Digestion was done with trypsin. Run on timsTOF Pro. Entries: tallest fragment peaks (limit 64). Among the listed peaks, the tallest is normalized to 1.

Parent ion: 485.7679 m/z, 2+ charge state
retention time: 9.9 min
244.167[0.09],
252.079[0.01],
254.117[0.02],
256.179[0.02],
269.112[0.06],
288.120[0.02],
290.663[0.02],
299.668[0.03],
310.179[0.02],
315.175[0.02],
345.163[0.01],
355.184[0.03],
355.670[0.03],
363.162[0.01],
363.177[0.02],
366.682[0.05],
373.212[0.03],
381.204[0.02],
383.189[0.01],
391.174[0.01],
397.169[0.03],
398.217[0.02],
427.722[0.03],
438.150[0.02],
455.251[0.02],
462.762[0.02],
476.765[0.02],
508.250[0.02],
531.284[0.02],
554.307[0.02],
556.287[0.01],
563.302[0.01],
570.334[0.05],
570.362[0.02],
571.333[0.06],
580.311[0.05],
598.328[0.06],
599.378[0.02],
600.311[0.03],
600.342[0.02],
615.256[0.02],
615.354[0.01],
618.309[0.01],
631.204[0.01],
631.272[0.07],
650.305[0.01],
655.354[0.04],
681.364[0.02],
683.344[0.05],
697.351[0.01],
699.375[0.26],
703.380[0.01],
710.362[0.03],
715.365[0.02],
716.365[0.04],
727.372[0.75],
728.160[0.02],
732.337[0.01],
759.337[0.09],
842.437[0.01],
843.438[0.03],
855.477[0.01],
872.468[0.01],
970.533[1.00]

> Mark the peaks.
244.167 y2 +PK, 373.212 y3 +E, 531.284 y5 +GT, 618.309 y6 +S, 715.365 y7 +P, 256.179 b2 +VR, 598.328 b6, 299.668 b6(2+), 727.372 b7 +E, 600.311 y6-H2O, 697.351 y7-H2O, 427.722 y8-NH3(2+), 580.311 b6-H2O, 290.663 b6-H2O(2+), 355.184 b7-H2O(2+), 355.670 b7-NH3(2+), 570.334 a6, 476.765 p-H2O(2+), 970.533 p, 288.120 internal-GTE, 398.217 internal-RPSG

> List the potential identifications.
VRPSGTEPK
Est. probability: 0.95

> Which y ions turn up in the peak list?
y2, y3, y5, y6 and y7.

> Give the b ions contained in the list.
b2, b6 and b7.

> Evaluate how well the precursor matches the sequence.
Calc. m/z 485.7694, error -3.2 ppm.